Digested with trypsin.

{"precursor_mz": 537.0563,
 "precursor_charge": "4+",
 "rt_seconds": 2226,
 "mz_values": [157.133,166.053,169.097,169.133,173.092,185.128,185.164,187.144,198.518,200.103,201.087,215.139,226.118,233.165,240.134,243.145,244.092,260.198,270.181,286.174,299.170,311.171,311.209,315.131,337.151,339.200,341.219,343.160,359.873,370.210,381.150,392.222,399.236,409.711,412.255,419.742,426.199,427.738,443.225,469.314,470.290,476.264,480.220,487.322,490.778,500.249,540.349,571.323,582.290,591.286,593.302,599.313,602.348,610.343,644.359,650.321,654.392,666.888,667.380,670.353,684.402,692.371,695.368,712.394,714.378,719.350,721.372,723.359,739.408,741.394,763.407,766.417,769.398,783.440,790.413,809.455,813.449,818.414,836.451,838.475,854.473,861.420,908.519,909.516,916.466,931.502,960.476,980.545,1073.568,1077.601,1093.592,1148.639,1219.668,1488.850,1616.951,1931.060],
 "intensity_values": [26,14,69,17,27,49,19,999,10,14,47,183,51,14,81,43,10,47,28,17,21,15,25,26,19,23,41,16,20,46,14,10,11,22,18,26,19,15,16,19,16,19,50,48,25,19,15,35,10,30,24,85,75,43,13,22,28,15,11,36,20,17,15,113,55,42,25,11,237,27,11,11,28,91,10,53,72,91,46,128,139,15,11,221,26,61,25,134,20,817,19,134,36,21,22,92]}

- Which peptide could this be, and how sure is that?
  TLAENKGVIAAPAAVHDQVIK
Reliability: very strong
Also possible: -

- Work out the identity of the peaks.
  - 157.133: internal LA-CO
- 169.097: internal AP
- 173.092: internal AE-CO
- 185.128: internal LA
- 187.144: a2
- 201.087: internal AE
- 215.139: b2
- 240.134: internal AAP
- 243.145: internal NK
- 244.092: internal EN
- 260.198: y2
- 270.181: internal GVI
- 286.174: b3
- 311.171: internal AAPA
- 315.131: internal AEN
- 339.200: internal PAAV
- 341.219: internal QVI
- 343.160: internal DQV
- 359.873: y10^3+
- 370.210: y6^2+
- 381.150: internal HDQ
- 399.236: internal NKGV
- 419.742: y7^2+
- 443.225: internal AENK
- 469.314: y4-H2O
- 470.290: y4-NH3
- 476.264: internal PAAVH
- 480.220: internal VHDQ
- 487.322: y4
- 490.778: y9^2+
- 591.286: internal PAAVHD
- 602.348: y5
- 610.343: y12^2+
- 644.359: y19^3+
- 666.888: y13^2+
- 714.378: b7
- 739.408: y6
- 813.449: b8
- 838.475: y7
- 908.519: b9-H2O
- 909.516: y8
- 980.545: y9
- 1077.601: y10
- 1148.639: y11
- 1219.668: y12
- 1488.850: y15
- 1616.951: y16
- 1931.060: y19

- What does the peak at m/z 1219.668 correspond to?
  Assignment for m/z 1219.668: y12, i.e. the last 12 residues (AAPAAVHDQVIK), charge 1+.